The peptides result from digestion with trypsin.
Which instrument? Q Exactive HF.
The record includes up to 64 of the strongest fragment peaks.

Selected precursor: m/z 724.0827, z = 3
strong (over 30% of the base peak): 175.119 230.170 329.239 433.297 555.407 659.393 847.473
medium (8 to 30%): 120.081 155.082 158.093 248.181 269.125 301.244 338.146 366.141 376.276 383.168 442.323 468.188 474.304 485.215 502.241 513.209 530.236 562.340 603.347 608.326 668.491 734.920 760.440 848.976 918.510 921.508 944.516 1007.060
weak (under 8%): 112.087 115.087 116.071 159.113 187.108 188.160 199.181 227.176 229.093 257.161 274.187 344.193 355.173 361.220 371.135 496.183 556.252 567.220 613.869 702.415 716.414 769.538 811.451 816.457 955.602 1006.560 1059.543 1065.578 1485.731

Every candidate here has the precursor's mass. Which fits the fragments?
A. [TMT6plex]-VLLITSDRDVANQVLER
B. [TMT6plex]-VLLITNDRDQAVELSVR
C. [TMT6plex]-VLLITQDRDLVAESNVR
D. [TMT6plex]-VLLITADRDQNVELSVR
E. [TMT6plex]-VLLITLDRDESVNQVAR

Answer: D ([TMT6plex]-VLLITADRDQNVELSVR).

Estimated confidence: 99%
Assigned peaks: 112.09 -> R-NH3 immonium, 158.09 -> y1-NH3, 175.12 -> y1, 230.17 -> whole tag, 257.16 -> y2-NH3, 274.19 -> y2, 301.24 -> a1, 329.24 -> b1, 344.19 -> y3-NH3, 361.22 -> y3, 442.32 -> b2, 474.30 -> y4, 555.41 -> b3, 603.35 -> y5, 608.33 -> y10^2, 613.87 -> b9^2, 668.49 -> b4, 702.42 -> y6, 734.92 -> b11^2, 769.54 -> b5, 816.46 -> y7, 848.98 -> b13^2, 921.51 -> y16^2, 944.52 -> y8, 955.60 -> b7, 1059.54 -> y9, 1485.73 -> y13-NH3